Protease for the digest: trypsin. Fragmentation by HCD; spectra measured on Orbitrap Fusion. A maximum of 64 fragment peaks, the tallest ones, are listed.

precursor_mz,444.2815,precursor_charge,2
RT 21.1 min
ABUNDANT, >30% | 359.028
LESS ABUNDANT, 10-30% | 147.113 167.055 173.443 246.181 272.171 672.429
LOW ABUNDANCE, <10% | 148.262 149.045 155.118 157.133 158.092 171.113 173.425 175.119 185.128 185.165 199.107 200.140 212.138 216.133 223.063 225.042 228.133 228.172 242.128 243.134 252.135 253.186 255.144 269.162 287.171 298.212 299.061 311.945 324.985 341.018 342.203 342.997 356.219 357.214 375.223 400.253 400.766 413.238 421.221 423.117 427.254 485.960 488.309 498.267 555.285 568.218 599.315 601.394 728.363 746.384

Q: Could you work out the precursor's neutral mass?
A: The m/z less the proton mass (1.00728), all multiplied by 2, is 886.548 Da.

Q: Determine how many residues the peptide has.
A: Its length is 8 residues.

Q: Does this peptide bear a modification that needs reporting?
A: No reportable modification.

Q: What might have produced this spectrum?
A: SKALIEVK [99%]

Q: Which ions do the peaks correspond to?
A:
- y1, 147.113
- b2-NH3, 199.107
- b2, 216.133
- y2-H2O, 228.172
- y2, 246.181
- b3-H2O, 269.162
- b3, 287.171
- int(ALI), 298.212
- int(IEV), 342.203
- int(LIE), 356.219
- y3-H2O, 357.214
- y3, 375.223
- b4, 400.253
- y7²⁺, 400.766
- int(ALIE), 427.254
- y4, 488.309
- y5, 601.394
- y6, 672.429

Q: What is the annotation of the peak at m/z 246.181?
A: Assignment for m/z 246.181: y2, i.e. the last 2 residues (VK), charge 1+.